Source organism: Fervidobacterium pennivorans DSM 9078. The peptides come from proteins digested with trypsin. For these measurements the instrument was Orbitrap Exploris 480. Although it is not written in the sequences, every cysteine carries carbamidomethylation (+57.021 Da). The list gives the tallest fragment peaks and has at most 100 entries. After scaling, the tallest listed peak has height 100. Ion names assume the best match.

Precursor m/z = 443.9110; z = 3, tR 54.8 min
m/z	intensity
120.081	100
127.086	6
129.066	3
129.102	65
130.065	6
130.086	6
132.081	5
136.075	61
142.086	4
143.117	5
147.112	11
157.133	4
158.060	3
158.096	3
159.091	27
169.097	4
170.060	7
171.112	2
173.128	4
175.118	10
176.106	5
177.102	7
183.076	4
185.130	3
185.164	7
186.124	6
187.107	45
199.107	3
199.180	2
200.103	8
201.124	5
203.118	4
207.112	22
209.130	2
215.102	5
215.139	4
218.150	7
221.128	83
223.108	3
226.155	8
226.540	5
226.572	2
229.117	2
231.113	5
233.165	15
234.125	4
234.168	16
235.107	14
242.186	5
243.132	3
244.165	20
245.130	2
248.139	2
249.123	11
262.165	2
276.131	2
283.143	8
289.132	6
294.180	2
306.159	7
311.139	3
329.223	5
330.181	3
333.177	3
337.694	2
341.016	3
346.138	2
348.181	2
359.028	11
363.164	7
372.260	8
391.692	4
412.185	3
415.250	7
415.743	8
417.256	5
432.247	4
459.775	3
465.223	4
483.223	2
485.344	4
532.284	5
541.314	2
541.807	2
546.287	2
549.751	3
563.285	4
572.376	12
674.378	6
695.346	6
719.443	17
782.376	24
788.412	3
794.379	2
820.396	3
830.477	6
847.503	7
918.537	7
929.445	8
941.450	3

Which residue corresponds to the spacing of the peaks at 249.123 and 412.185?
That is a gap of 163.062, so it matches tyrosine (Y) (residue mass 163.063).

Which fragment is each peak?
y1 +K 147.112
y2 +P 244.165
y3 +K 372.260
y4 +L 485.344
y5 +S 572.376
y6 +F 719.443
y7 +Q 847.503
y8 +A 918.537
y8++ 459.775
b2 +TF 249.123
b3 +Y 412.185
b4 +A 483.223
y1-H2O 129.102
y1-NH3 130.086
y2-H2O 226.155
y7-NH3 830.477
y7-H2O++ 415.250
y7-NH3++ 415.743
b2-H2O 231.113
a2 221.128
internal SL-CO 173.128
internal AQ 200.103
internal SL 201.124
internal YA-CO 207.112
internal YA 235.107
internal LK 242.186
internal FY-CO 283.143
internal FY 311.139
internal YAQ 363.164
immonium F 120.081
immonium Y 136.075

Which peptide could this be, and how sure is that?
TFYAQFSLKPK
Probability: 99%

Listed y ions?
y1, y2, y3, y4, y5, y6, y7 and y8.